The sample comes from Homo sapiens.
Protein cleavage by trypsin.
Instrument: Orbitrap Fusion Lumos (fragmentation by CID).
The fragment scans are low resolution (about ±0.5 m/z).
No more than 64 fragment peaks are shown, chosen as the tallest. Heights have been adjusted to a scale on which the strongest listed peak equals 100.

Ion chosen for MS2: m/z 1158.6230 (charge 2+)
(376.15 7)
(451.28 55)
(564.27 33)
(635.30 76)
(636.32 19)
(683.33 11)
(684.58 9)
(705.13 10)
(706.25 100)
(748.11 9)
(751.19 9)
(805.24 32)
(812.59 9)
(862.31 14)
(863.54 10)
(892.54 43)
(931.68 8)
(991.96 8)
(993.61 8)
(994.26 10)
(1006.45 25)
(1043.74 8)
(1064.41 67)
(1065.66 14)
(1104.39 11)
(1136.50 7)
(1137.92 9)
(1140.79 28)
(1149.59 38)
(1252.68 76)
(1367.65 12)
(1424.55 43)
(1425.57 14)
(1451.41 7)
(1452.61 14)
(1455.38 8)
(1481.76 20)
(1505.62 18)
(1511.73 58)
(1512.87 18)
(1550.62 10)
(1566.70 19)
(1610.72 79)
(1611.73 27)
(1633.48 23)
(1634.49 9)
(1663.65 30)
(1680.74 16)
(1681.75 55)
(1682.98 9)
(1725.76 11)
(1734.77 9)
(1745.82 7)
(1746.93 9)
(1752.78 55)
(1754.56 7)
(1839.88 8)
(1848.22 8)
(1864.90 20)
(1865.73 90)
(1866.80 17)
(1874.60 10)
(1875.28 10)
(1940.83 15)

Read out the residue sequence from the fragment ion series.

The neutral mass is 2315.231 Da for the 2+ precursor at m/z 1158.6230.

y series, read from the C-terminus, starting from water plus a proton (19.018):
y1 451.28: +432.26 = K(+304.21)
y2 564.27: +112.99 = L/I
y3 635.30: +71.03 = A
y? 892.54: +257.24 = a mass that would fit A + W, or C(+57.02) + P, or E + Q, or R + T
y? 1252.68: +360.14 = a gap, not read here
y? 1367.65: +114.97 = D
y? 1511.73: +144.08 = a mass that would fit G + S
y? 1610.72: +98.99 = V
y? 1725.76: +115.04 = D
y? 1839.88: +114.12 = N
y? 1940.83: +100.95 = T
Interval from the last y ion to the full peptide (MH+): 375.41 = A with the terminal +304.21

b series, read from the N-terminus, starting from a proton (1.007):
b1 376.15: +375.14 = A with the terminal +304.21
b? 706.25: +330.10 = a gap, not read here
b? 805.24: +98.99 = V
b? 862.31: +57.07 = G
b? 1064.41: +202.10 = a mass that would fit A + M, or D + S, or T + T
b? 1424.55: +360.14 = a gap, not read here
b? 1681.75: +257.20 = a mass that would fit A + W, or C(+57.02) + P, or E + Q, or R + T
b? 1752.78: +71.03 = A
b? 1865.73: +112.95 = L/I
Gap between the last b ion and the whole peptide (MH+, less water): 432.50 = K(+304.21)

Joining the ladders at b 862.31 and y 1367.65: 87.29 = S

From these steps alone: [+304.2071]-ATNDVGSD[360.14][257.20]ALK[+304.2071]. L = Leu or Ile.

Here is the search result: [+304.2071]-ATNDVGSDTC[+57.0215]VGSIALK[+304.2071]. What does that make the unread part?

The gap of 360.14 is TC[+57.0215]V, calculated 360.147.
The gap of 257.20 is GSI, calculated 257.138.
Calculated mass 2315.229 Da; observed 2315.231 Da.

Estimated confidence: high, 99%
Assignments:
b1 376.15
y1 451.28
y2 564.27
y3 635.30
y3 isotope 636.32
y10++ 684.58
b4 706.25
b5 805.24
b6 862.31
y6 892.54
b8 1064.41
parent-H2O++ 1149.59
y9 1252.68
y10 1367.65
b11 1424.55
b11 isotope 1425.57
y12 1511.73
y12 isotope 1512.87
b13-H2O 1550.62
y13 1610.72
y13 isotope 1611.73
b14-H2O 1663.65
b14 1681.75
y14 1725.76
b15-H2O 1734.77
b15 1752.78
y15 1839.88
b16 1865.73
b16 isotope 1866.80
y16 1940.83